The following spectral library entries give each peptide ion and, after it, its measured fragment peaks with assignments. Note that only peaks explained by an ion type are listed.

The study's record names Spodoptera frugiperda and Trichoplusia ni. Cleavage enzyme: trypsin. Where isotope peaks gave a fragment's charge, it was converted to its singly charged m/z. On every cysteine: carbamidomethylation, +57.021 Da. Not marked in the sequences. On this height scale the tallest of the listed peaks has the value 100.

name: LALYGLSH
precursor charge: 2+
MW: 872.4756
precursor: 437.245
productMz 110.072 I 46.4 annotation immonium H
productMz 136.076 I 36.5 annotation immonium Y
productMz 156.077 I 100.0 annotation y1
productMz 157.134 I 76.5 annotation a2
productMz 185.128 I 65.9 annotation b2
productMz 225.098 I 31.5 annotation y2-H2O
productMz 243.109 I 74.6 annotation y2
productMz 334.176 I 14.7 annotation int(LYG)
productMz 356.193 I 7.5 annotation y3
productMz 413.214 I 36.9 annotation y4
productMz 576.276 I 29.1 annotation y5
productMz 689.358 I 10.5 annotation y6
productMz 760.398 I 7.2 annotation y7
P(correct): 0.99

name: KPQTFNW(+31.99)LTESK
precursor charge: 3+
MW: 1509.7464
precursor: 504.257
productMz 120.081 I 100.0 annotation immonium F
productMz 129.102 I 63.0 annotation y1-H2O
productMz 130.086 I 22.5 annotation y1-NH3
productMz 147.113 I 42.7 annotation y1
productMz 216.134 I 19.1 annotation y2-H2O
productMz 226.155 I 21.5 annotation b2
productMz 234.145 I 87.1 annotation y2
productMz 336.203 I 11.8 annotation b3-H2O
productMz 345.178 I 24.2 annotation y3-H2O
productMz 354.214 I 12.3 annotation b3
productMz 363.188 I 12.2 annotation y3
productMz 437.251 I 10.0 annotation b4-H2O
productMz 455.264 I 17.4 annotation b4
productMz 464.235 I 83.7 annotation y4
productMz 577.320 I 20.1 annotation y5
productMz 584.318 I 8.8 annotation b5-H2O
productMz 602.331 I 14.6 annotation b5
productMz 699.348 I 8.6 annotation b6-NH3
productMz 716.370 I 26.3 annotation b6
productMz 778.364 I 7.8 annotation y6-NH3
productMz 917.418 I 7.5 annotation b7-NH3
productMz 934.441 I 13.9 annotation b7
P(correct): 0.90

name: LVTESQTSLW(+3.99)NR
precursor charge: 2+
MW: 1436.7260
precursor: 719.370
productMz 175.119 I 45.0 annotation y1
productMz 185.165 I 100.0 annotation a2
productMz 213.160 I 44.0 annotation b2
productMz 289.161 I 10.8 annotation y2
productMz 296.197 I 10.8 annotation b3-H2O
productMz 314.208 I 10.6 annotation b3
productMz 462.209 I 12.9 annotation y3-NH3
productMz 479.238 I 18.3 annotation y3
productMz 592.321 I 11.5 annotation y4
productMz 679.353 I 28.6 annotation y5
productMz 780.399 I 42.7 annotation y6
productMz 908.459 I 23.3 annotation y7
productMz 995.492 I 67.5 annotation y8
productMz 1124.532 I 25.1 annotation y9
productMz 1225.583 I 73.5 annotation y10
P(correct): 0.90